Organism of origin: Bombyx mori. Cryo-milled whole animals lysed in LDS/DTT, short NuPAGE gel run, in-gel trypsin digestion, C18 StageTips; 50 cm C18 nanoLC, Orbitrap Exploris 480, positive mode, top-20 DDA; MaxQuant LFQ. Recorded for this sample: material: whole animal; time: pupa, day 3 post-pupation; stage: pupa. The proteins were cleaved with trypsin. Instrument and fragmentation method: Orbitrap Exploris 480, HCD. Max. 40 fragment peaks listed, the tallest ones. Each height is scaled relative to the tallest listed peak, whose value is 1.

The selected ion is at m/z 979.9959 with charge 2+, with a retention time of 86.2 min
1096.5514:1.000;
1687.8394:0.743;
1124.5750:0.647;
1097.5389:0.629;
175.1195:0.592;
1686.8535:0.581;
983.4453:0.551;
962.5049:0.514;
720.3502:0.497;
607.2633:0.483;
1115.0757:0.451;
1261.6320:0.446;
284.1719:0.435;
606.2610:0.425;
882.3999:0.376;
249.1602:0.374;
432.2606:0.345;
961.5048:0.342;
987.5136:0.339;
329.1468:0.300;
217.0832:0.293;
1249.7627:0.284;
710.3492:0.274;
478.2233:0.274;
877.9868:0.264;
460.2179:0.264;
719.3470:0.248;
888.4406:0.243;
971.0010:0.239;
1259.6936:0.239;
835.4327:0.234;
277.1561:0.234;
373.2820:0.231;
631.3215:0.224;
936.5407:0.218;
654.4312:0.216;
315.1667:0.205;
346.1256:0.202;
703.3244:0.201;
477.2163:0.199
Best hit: ALEAEALHHVEELAAAER 90%
Modifications: none; Chemical formula: C84H135N25O29; Theoretical neutral mass: 1957.9858 Da; Precursor error: -4.3 ppm; Matched intensity: 20%; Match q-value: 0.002
Labelled peaks:
- y1, 175.1195
- y11^2+, 631.3215
- b8, 835.4327
- y8, 888.4406
- parent-18^2+, 971.0010
- y9, 987.5136
- y10, 1124.5750
- y11, 1261.6320